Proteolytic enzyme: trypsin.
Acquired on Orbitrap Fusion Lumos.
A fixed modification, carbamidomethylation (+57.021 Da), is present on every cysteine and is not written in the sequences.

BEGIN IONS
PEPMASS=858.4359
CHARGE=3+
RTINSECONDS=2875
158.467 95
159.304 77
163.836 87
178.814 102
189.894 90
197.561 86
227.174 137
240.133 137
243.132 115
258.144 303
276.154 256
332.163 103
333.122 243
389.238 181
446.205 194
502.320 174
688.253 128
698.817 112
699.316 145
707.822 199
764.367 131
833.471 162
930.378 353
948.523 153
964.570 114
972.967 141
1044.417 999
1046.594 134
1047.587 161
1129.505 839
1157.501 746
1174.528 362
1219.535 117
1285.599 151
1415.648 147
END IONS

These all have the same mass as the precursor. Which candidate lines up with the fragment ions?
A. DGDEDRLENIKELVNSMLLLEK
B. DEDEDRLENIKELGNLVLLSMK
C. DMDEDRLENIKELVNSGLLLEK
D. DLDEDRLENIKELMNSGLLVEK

A. The matched b and y ions number 12 for A, 0 for B, 3 for C and 1 for D.

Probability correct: 99%
Assignments:
227.174 → LL internal
243.132 → LE internal
258.144 → y2-H2O
276.154 → y2
332.163 → SML internal
333.122 → NSM internal
389.238 → y3
446.205 → NSML internal
502.320 → y4
688.253 → b6
698.817 → b12-H2O++
699.316 → b12-NH3++
707.822 → b12++
764.367 → b13++
833.471 → y7
930.378 → b8
1044.417 → b9
1046.594 → y9
1129.505 → a10
1157.501 → b10
1285.599 → b11